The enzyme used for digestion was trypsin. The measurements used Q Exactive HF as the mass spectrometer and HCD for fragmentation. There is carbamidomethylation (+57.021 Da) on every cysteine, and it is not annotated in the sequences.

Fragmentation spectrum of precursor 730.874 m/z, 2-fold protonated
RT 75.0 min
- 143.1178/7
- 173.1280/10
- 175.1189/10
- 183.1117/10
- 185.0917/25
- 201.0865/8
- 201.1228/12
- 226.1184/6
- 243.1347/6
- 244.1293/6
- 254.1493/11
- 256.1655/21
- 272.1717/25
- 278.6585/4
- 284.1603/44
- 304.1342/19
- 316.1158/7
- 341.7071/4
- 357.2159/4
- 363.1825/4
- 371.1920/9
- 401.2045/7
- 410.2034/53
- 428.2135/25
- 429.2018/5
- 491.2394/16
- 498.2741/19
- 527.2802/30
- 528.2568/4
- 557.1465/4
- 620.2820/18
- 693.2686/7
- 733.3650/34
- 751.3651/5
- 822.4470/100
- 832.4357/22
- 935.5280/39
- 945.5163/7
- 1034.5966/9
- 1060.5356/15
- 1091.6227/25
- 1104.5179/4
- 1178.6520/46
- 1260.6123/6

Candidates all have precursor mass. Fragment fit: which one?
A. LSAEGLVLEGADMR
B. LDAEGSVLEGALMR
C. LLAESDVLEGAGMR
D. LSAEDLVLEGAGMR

Best fit: D

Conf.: secure, 99%
Fragment ions: y7 at 733.3650 | y8 at 832.4357 | y6 at 620.2820 | y5 at 491.2394 | y10 at 1060.5356 | b2 at 201.1228 | b3-H2O at 254.1493 | y1 at 175.1189 | b2-H2O at 183.1117 | a2 at 173.1280 | internal-LEGA at 371.1920 | y9 at 945.5163 | b4 at 401.2045 | internal-AED at 316.1158 | y12 at 1260.6123 | y3 at 363.1825